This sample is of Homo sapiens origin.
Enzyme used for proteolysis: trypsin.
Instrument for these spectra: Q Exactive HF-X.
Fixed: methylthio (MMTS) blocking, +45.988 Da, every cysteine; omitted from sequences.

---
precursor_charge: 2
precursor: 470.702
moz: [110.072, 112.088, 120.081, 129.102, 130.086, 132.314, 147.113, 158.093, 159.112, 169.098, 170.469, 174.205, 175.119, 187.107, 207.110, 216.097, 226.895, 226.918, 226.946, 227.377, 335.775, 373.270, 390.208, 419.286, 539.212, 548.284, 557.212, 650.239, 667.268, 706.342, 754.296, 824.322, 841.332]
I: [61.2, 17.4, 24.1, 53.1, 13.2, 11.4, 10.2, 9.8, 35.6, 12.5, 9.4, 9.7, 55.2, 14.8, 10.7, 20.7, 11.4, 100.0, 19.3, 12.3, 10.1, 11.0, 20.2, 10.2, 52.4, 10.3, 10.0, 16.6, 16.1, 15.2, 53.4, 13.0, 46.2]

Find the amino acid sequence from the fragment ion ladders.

The neutral mass is 939.389 Da for the 2+ precursor at m/z 470.702.

Here is the y series, read from the C-terminus and starting from water plus a proton (19.018):
y1 175.119: +156.101 = R
y3 390.208: +215.089 = a gap that could be N + T, or Q + S
y4 539.212: +149.004 = C(+45.99)
y5 667.268: +128.056 = Q
y6 754.296: +87.028 = S
y7 841.332: +87.036 = S
Gap between the last y ion and the whole peptide (MH+): 99.06 = V

These steps get as far as VSSQC[215.089 Da]R, leaving the gaps open.

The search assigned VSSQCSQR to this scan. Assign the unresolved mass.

The gap of 215.089 is SQ, calculated 215.091.
The peptide's calculated mass is 939.390 Da.

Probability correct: 99%
Peak identities: 112.09 (immonium R-NH3); 158.09 (y(1)-NH3); 159.11 (a(2)); 169.10 (b(2)-H2O); 175.12 (y(1)); 187.11 (b(2)); 216.10 (int SQ); 390.21 (y(3)); 539.21 (y(4)); 650.24 (y(5)-NH3); 667.27 (y(5)); 754.30 (y(6)); 841.33 (y(7))